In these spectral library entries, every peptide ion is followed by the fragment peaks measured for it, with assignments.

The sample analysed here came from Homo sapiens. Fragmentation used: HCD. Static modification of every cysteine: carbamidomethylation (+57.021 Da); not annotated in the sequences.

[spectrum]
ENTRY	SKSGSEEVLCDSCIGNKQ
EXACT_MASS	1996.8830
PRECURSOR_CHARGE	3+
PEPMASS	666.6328
Product m/z,Abund,ion
106.763,8.3,
117.691,8.3,
119.973,7.4,
129.102,27.5,
133.042,46.9,Imm-C(cam)
137.020,7.8,
147.076,17.6,y1
160.741,7.9,
165.004,8.8,
216.053,8.4,
274.121,8.2,int LC
276.064,16.1,int CD
291.129,9.6,
300.170,9.5,int GNK
304.786,8.3,
341.933,8.1,
439.544,8.8,
446.236,38.0,y4
451.591,9.6,
467.687,9.1,
490.821,14.2,
525.461,9.4,
559.328,17.7,y5
636.912,9.1,
705.307,57.3,b7
706.322,15.0,
719.363,16.5,y6
786.356,11.9,b8-H2O
804.371,100.0,b8
805.389,25.8,
806.387,28.8,y7
892.440,9.9,
917.461,43.4,b9
921.422,27.1,y8
1004.225,14.9,
1077.516,19.5,
1081.442,47.3,y9
1082.464,15.5,
1149.725,10.1,
1194.549,15.2,
1230.956,11.1,
1273.255,10.3,
1491.593,10.0,
1642.220,9.7,
1684.156,15.0,
1739.126,15.1,
1978.585,12.3,
Assignment confidence: 99%

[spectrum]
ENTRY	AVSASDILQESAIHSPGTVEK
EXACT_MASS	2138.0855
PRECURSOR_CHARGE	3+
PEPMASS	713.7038
Product m/z,Abund,ion
101.071,12.1,Imm-Q
102.055,10.4,Imm-E
110.072,14.1,Imm-H
120.081,57.2,
129.102,29.6,y1-H2O
130.087,17.0,y1-NH3
131.082,17.6,int SA-CO
136.076,26.6,
143.118,100.0,a2
147.113,30.7,y1
157.076,9.5,
157.134,5.2,
159.076,11.4,int SA
167.019,11.7,
171.113,46.7,b2
173.129,14.4,int TV-CO
185.071,10.6,
197.128,4.8,
199.180,10.0,
201.087,12.0,
201.124,20.1,int TV
215.139,5.5,
229.118,6.0,int DI
240.134,19.8,b3-H2O
242.149,6.0,int LQ
244.165,10.0,
247.144,4.7,
258.145,17.7,b3
276.155,12.8,y2
296.162,5.4,
311.172,10.2,b4-H2O
361.134,15.0,int SASD
412.254,13.5,
599.839,9.7,
600.345,20.0,
630.343,33.6,y6
647.331,10.0,
649.361,5.1,
683.838,4.6,
691.847,5.4,y13++
717.380,24.0,y7
718.373,17.0,
748.389,19.8,y14++
748.894,23.9,y14++ isotope
764.396,17.5,
788.437,5.6,
804.930,5.4,y15++
805.416,8.0,
854.440,23.5,y8
862.934,4.8,
889.430,15.1,
890.898,4.6,
905.951,13.2,y17++
906.474,18.0,
941.452,4.9,
941.985,5.3,
967.494,5.9,
984.989,28.2,y19++
985.503,47.1,
1125.568,10.4,y11
1126.596,5.2,
1199.669,5.0,
1254.617,12.8,y12
1495.784,7.8,y14
Assignment confidence: 99%

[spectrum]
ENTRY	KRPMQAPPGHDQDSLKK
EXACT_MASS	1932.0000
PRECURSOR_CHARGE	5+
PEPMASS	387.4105
Product m/z,Abund,ion
110.073,27.7,Imm-H
129.104,85.4,y1-H2O
130.088,18.8,y1-NH3
141.104,15.1,int AP-CO
147.114,29.1,y1
155.083,9.5,int PG
169.099,5.5,int AP
185.105,14.5,
210.641,22.4,
234.643,9.6,
238.168,31.5,y4++
254.163,20.2,int RP
256.005,10.7,
268.180,24.4,b2-NH3
274.017,11.7,
275.211,21.9,y2
284.012,84.9,
298.673,33.4,
299.012,13.2,
304.158,11.3,
312.671,57.9,b5-NH3++
313.028,37.6,
324.173,27.9,y8+++
329.022,71.7,
339.677,11.1,
348.190,41.3,b6-NH3++
351.198,9.6,y6-NH3++
355.074,10.5,
356.703,23.2,b6++
357.162,9.3,int PMQ
374.161,15.5,
375.532,5.5,y10+++
380.601,19.8,
380.803,18.3,
381.001,15.9,
384.005,54.9,precursor-NH3^5
384.206,51.5,precursor-NH3^5 isotope
384.406,68.4,precursor-NH3^5 2nd isotope
384.608,13.4,precursor-NH3^5 3rd isotope
396.716,13.2,b7-NH3++
402.225,10.3,
407.171,12.7,int PGHD
407.883,52.3,y11+++
417.226,16.8,y7++
428.201,10.0,int PMQA
475.327,16.5,y4
485.756,24.5,y8++
496.275,26.8,b4-NH3
504.225,11.9,int PPGHD
513.268,16.9,int RPMQ
514.264,24.0,y9++
553.788,14.0,y10-H2O++
562.794,100.0,y10++
584.303,9.3,
590.357,13.1,y5
611.324,29.9,y11++
624.336,30.5,b5-NH3
627.338,5.5,
650.252,18.0,
667.379,9.5,
695.371,19.7,b6-NH3
747.311,19.0,
833.441,11.7,y7
947.434,10.0,
Assignment confidence: 99%

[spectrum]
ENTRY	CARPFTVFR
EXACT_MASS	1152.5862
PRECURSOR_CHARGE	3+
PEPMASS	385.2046
Product m/z,Abund,ion
101.072,20.0,
102.002,9.4,
107.050,30.3,
110.072,7.5,
115.087,7.0,
116.017,9.9,
120.082,85.1,Imm-F
129.103,16.2,
133.044,39.5,a1
136.076,96.2,
137.104,7.1,
137.117,20.5,
147.044,13.0,
149.046,9.8,
158.093,9.8,y1-NH3
159.092,8.1,
167.057,20.9,
170.061,8.4,
173.129,9.6,
175.120,57.8,y1
185.165,38.0,
187.054,9.9,
190.099,8.1,
204.081,22.2,a2
211.120,9.0,
213.160,8.9,
217.135,8.9,
221.085,19.2,
225.044,66.6,
239.096,42.1,
242.151,16.6,
269.170,8.9,
294.144,7.3,
295.104,34.5,
299.064,24.8,
302.657,25.6,
305.162,29.4,y2-NH3
313.115,7.6,
314.188,35.6,
322.188,100.0,y2
341.222,7.6,
371.150,65.9,b3-NH3
379.200,26.4,precursor-H2O+++
388.177,38.4,b3
392.162,7.3,
397.140,28.6,
399.134,13.8,
421.257,76.1,y3
441.697,6.9,
461.768,28.4,y7++
480.267,23.5,
488.282,17.1,y8-H2O++
497.288,91.3,y8++
510.221,7.7,
522.307,58.9,y4
524.296,16.2,
568.788,15.8,
604.307,9.9,a5
615.267,15.3,b5-NH3
632.297,26.1,b5
669.372,15.5,y5
766.427,19.8,y6
767.420,7.3,
929.465,6.8,
Assignment confidence: 99%

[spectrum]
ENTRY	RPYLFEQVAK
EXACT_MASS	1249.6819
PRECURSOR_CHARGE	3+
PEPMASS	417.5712
Product m/z,Abund,ion
120.074,5.2,
120.082,100.0,Imm-F
120.607,2.6,
129.103,9.5,y1-H2O
130.088,6.3,y1-NH3
135.874,2.8,
136.076,18.0,Imm-Y
138.046,3.3,
147.114,20.3,y1
162.231,4.0,
162.815,3.7,
164.344,3.2,
173.130,5.6,
183.114,4.0,
200.140,6.5,y2-H2O
206.949,4.1,
207.026,4.4,
218.151,29.2,y2
234.277,3.8,
240.100,11.2,int EQ-H2O
243.314,3.6,
253.142,18.7,
254.045,6.2,
254.163,30.4,b2
258.112,6.8,int EQ
277.122,4.5,int FE
283.026,5.7,
284.011,22.8,
317.221,22.7,y3
339.167,8.0,
389.233,10.3,a3
399.216,10.6,b3-H2O
403.726,6.3,
405.180,8.1,int FEQ
427.267,5.5,y4-H2O
428.253,19.5,y4-NH3
445.278,21.3,y4
492.467,5.3,
502.317,60.5,a4
530.312,91.6,b4
556.312,31.5,y5-H2O
574.322,48.0,y5
649.389,7.8,a5
677.381,24.6,b5
683.423,5.8,
721.394,48.2,y6
1283.504,5.9,
Assignment confidence: 99%